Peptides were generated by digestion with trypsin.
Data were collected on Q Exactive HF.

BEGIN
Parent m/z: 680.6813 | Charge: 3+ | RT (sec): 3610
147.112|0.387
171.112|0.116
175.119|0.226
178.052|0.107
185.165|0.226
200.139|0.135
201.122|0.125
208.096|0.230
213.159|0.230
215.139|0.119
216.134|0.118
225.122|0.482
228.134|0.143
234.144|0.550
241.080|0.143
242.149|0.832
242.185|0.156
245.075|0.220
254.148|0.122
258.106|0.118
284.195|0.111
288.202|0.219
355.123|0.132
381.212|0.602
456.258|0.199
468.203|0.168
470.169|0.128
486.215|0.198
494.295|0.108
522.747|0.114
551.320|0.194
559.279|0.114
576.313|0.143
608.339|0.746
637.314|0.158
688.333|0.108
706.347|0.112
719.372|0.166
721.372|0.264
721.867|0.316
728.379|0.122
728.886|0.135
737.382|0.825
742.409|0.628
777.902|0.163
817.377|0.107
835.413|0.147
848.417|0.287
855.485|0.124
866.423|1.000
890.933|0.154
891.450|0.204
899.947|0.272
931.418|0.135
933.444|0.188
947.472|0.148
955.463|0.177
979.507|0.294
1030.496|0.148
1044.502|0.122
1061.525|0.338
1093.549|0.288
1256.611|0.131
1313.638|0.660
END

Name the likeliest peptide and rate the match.
- LQEDLKGYNIEEGGLFSK (confidence 99%)

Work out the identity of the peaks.
147.11 is y1, 171.11 is internal GL, 200.14 is internal NI-CO, 216.13 is y2-H2O, 225.12 is b2-NH3, 228.13 is internal NI, 234.14 is y2, 242.15 is b2, 242.19 is internal LK, 245.08 is internal ED, 258.11 is internal QE, 381.21 is y3, 468.20 is b4-H2O, 486.22 is b4, 494.30 is y4, 522.75 is b9-NH3 2+, 551.32 is y5, 608.34 is y6, 719.37 is y7-H2O, 721.37 is y13 2+, 721.87 is y13 2+ M+1, 737.38 is y7, 777.90 is y14 2+, 848.42 is y8-H2O, 866.42 is y8, 890.93 is y16-H2O 2+, 899.95 is y16 2+, 955.46 is y17-NH3 2+, 979.51 is y9, 1044.50 is b9-NH3, 1061.53 is b9, 1093.55 is y10, 1256.61 is y11, 1313.64 is y12

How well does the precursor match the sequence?
The m/z should be 680.6810 in theory, so the error is +0.5 ppm.

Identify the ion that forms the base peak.
mz=866.423; ion=y8; description=the last 8 residues (EEGGLFSK), charge 1+

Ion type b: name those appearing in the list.
b2, b4 and b9.